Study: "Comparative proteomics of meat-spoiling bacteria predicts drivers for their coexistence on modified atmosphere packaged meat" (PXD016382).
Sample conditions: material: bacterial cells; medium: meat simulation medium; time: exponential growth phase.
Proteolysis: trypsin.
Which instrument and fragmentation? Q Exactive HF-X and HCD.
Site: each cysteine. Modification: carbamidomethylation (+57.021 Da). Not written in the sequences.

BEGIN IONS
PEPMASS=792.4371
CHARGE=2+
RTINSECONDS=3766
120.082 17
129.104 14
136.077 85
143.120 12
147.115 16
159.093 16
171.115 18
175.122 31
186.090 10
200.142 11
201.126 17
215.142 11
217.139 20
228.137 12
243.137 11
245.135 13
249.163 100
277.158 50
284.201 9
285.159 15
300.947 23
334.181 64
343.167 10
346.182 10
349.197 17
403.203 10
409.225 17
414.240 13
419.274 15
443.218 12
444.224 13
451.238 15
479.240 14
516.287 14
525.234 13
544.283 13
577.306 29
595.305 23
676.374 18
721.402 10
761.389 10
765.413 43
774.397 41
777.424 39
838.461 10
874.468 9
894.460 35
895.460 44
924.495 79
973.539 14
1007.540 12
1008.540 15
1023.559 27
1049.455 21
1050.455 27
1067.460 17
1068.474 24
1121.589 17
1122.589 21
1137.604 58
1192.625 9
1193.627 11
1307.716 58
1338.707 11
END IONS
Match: YLGLNVFTVYD(-18.01)GIK
Estimated confidence: probable
Modifications: dehydration on D11 | Precursor mass error: +12.7 ppm | Matched intensity: 52% | Backbone bonds with an ion: 10 of 13 | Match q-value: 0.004 | Neutral mass: 1582.860 Da | Stretches of unproven order: Y1-L2, D11-I13
Assigned peaks:
120.082 immonium F
129.104 y1-H2O
136.077 immonium Y
143.120 internal LG-CO
147.115 y1
171.115 internal LG
200.142 internal LN-CO
201.126 internal TV
228.137 internal LN
249.163 a2
277.158 b2
284.201 internal LGL
285.159 internal GLN
334.181 b3
414.240 y4
544.283 b5-NH3
577.306 y5
676.374 y6
777.424 y7
924.495 y8
1023.559 y9
1137.604 y10
1307.716 y12